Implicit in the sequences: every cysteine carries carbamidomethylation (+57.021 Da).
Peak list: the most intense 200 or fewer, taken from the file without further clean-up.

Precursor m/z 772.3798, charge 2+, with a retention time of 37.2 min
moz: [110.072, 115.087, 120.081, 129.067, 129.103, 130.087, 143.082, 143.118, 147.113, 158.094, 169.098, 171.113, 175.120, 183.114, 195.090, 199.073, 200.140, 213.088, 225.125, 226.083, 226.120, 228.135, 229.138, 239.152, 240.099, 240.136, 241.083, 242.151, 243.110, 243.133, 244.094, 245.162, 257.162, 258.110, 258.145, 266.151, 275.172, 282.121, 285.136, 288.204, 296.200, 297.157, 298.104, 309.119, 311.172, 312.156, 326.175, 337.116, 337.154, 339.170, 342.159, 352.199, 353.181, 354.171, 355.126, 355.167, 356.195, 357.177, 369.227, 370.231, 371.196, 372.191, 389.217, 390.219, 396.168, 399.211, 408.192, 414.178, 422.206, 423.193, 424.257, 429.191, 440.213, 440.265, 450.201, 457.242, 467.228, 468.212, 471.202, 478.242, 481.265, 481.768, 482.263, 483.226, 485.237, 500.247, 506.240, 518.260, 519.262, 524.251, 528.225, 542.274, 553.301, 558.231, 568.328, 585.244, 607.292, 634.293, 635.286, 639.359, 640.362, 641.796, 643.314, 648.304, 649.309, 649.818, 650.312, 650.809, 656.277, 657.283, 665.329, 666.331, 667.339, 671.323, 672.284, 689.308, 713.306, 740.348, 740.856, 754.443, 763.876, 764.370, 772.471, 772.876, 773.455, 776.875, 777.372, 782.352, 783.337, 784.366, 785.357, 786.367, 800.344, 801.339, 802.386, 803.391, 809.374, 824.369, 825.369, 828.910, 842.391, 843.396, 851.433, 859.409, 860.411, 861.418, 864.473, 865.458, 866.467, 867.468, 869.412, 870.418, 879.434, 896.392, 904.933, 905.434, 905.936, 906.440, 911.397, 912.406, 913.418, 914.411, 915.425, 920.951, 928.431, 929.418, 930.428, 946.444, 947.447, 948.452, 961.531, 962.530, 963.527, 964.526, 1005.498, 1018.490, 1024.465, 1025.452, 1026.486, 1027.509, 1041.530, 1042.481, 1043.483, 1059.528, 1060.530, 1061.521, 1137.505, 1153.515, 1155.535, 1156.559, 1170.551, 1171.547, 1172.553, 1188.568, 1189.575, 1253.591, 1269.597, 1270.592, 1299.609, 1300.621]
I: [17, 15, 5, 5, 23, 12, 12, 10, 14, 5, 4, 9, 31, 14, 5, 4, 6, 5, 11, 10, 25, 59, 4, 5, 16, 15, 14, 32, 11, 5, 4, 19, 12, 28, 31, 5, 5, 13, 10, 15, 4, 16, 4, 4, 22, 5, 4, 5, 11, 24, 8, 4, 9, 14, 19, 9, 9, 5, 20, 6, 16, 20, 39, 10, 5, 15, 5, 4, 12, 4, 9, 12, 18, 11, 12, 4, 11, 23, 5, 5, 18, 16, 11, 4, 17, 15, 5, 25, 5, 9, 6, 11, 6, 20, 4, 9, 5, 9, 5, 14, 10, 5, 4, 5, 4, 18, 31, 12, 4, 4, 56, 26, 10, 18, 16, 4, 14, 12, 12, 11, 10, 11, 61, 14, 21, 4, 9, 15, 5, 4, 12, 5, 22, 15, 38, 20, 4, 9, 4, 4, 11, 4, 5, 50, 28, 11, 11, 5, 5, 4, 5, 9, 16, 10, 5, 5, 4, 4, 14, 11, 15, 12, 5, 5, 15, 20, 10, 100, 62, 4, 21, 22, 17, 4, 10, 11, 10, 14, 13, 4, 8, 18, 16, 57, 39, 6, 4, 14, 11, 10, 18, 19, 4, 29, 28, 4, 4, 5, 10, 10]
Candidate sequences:
1. GGLQELSGHFENQK	0.99
PTMs: none | Matched intensity: 54% | Bonds covered: 11 of 13 | Order not fixed by the main ion series: G1-L3
Marked peaks:
mz,ion
110.072,imm H
120.081,imm F
129.103,y1-H2O
130.087,y1-NH3
143.118,int. GL-CO
147.113,y1
171.113,int. GL
195.090,int. GH
200.140,a3
225.125,int. EL-H2O
226.083,int. EN-H2O
228.135,b3
229.138,b3 iso1
240.099,int. QE-H2O
242.151,int. LQ
243.110,int. NQ
243.133,int. EL
244.094,int. EN
257.162,y2-H2O
258.110,int. QE
258.145,y2-NH3
275.172,y2
282.121,int. SGH
285.136,int. HF
339.170,b4-NH3
342.159,int. GHF
353.181,int. LQE-H2O
356.195,b4
371.196,int. LQE
372.191,y3-NH3
389.217,y3
390.219,y3 iso1
396.168,int. HFE-H2O
414.178,int. HFE
429.191,int. SGHF
457.242,a5
467.228,b5-H2O
468.212,b5-NH3
471.202,int. GHFE
485.237,b5
500.247,y4-H2O
518.260,y4
519.262,y4 iso1
528.225,int. HFEN
648.304,y5-NH3
649.309,y5-NH3 iso1
649.818,y11-H2O 2+
650.312,y11-NH3 2+
650.809,y11-NH3 2+ iso1
665.329,y5
666.331,y5 iso1
667.339,y5 iso2
763.876,precursor-NH3 2+
764.370,precursor-NH3 2+ iso1
785.357,y6-NH3
786.367,y6-NH3 iso1
802.386,y6
803.391,y6 iso1
842.391,y7-NH3
843.396,y7-NH3 iso1
859.409,y7
860.411,y7 iso1
861.418,y7 iso2
879.434,b9
928.431,y8-H2O
929.418,y8-NH3
930.428,y8-NH3 iso1
946.444,y8
947.447,y8 iso1
948.452,y8 iso2
1059.528,y9
1060.530,y9 iso1
1155.535,b11
1170.551,y10-H2O
1171.547,y10-NH3
1172.553,y10-NH3 iso1
1188.568,y10
1189.575,y10 iso1
1269.597,b12
1270.592,b12 iso1
1299.609,y11-NH3
1300.621,y11-NH3 iso1

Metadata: The sample was sourced from Homo sapiens. The technique used to fragment the peptides was HCD.